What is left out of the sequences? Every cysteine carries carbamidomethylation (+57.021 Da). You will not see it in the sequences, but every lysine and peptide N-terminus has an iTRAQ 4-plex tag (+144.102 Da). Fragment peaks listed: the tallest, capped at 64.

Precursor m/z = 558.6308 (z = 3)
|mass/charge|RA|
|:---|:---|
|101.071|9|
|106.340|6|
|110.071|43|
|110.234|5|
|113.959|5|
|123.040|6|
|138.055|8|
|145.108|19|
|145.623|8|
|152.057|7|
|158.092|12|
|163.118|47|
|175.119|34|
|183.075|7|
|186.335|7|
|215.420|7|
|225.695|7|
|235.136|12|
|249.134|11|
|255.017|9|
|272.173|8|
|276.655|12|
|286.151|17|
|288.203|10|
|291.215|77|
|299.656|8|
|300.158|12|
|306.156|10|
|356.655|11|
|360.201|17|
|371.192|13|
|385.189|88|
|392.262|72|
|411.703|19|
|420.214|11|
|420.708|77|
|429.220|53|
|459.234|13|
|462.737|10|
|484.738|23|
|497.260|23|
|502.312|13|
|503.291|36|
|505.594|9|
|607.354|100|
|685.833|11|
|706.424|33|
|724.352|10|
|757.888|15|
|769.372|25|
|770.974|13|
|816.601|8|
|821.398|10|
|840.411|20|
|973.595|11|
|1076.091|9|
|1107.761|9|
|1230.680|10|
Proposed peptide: SQHTGNAQVSQTK
P(correct): 99%
Lower-ranked matches: none found
Formula: C63[13C]6H116N22[15N]2O24; Calculated monoisotopic mass: 1672.8736 Da; Bonds covered: 9 of 12; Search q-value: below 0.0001; Source protein: ATP-dependent RNA helicase DDX1 (Ddx1, Q91VR5); Species: Mus musculus
Matched peaks: immonium Q 101.071; immonium H 110.071; whole tag 145.108; b3^2 249.134; y1 291.215; b4^2 299.656; b2 360.201; b6^2 385.189; y2 392.262; b7-H2O^2 411.703; b7^2 420.708; b8^2 484.738; b3 497.260; y3-H2O 502.312; y3-NH3 503.291; y4 607.354; y5 706.424; b6 769.372; b7 840.411

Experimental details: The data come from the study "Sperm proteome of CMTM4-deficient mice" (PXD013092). The sample was obtained from Mus musculus. Conditions of this sample: material: sperm; itraq mix: Cmtm4 knockout and wild type. Proteolytic enzyme: trypsin. MS/MS acquired on Q Exactive.